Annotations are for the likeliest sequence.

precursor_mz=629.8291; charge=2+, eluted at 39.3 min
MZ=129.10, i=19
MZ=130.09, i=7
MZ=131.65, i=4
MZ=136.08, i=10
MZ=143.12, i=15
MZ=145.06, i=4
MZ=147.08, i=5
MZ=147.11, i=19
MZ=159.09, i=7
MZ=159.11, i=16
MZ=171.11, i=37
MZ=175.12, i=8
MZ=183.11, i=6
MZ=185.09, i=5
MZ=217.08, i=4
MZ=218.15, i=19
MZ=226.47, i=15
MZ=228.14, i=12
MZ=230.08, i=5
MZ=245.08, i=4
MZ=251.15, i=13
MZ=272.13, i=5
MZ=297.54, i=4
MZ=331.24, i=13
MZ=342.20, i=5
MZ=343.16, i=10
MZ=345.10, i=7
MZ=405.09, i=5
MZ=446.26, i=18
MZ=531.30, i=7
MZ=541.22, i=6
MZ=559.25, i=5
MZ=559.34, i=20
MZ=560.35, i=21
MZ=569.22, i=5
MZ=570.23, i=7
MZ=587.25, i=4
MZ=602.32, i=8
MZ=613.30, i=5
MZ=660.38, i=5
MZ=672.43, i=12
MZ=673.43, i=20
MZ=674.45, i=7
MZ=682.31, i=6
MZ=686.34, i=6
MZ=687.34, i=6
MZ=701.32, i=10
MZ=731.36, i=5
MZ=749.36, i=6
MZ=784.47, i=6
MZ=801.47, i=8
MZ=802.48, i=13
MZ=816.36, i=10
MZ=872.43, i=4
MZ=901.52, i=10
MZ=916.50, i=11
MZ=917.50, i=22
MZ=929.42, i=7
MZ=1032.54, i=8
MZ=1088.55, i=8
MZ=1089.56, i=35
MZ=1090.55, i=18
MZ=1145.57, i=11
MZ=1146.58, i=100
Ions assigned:
147.11	y1 +K
218.15	y2 +A
331.24	y3 +I
446.26	y4 +D
559.34	y5 +L
672.43	y6 +L
801.47	y7 +E
916.50	y8 +D
1088.55	y10 +GD
1145.57	y11 +G
171.11	b2 +LG
228.14	b3 +G
343.16	b4 +D
129.10	y1-H2O
130.09	y1-NH3
569.22	b6-H2O
682.31	b7-H2O
143.12	a2
230.08	int(GGD)
342.20	int(LLD)
345.10	int(GGDD)
Peptide call: LGGDDELLDIAK - confident
PTMs: none; Mass error: -1.3 ppm; Bond coverage: 11 of 11; Observed mass: 1257.644 Da

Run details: Digestion protease: trypsin. Precursors were fragmented using HCD; instrument: orbitrap.